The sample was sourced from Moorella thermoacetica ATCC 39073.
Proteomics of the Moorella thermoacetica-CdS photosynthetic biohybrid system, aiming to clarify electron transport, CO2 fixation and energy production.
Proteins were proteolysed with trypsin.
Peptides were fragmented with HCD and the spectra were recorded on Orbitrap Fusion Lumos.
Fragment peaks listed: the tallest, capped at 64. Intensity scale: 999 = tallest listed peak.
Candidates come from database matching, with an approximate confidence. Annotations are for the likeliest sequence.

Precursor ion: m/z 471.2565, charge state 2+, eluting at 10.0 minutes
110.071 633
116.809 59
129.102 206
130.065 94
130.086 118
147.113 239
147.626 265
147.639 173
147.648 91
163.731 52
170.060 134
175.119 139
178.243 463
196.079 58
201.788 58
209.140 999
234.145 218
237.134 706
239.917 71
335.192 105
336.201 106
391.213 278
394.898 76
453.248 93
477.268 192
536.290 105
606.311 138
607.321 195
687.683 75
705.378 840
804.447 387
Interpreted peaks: 209.140 -> a(2); 705.378 -> y(7); 237.134 -> b(2); 110.071 -> imm. H; 804.447 -> y(8); 147.113 -> y(1); 234.145 -> y(2); 129.102 -> y(1)-H2O; 607.321 -> b(6); 477.268 -> y(5); 606.311 -> y(6); 130.086 -> y(1)-NH3; 336.201 -> b(3); 335.192 -> y(3)
Putative IDs:
1. HVVEAATSK (very high, 99%)
Chemical formula: C40H68N12O14; Monoisotopic mass: 940.4978 Da; Explained intensity: 69%; Bond coverage: 7 of 8; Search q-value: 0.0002; Observed mass: 940.498 Da; Termini: one end was not made by the enzyme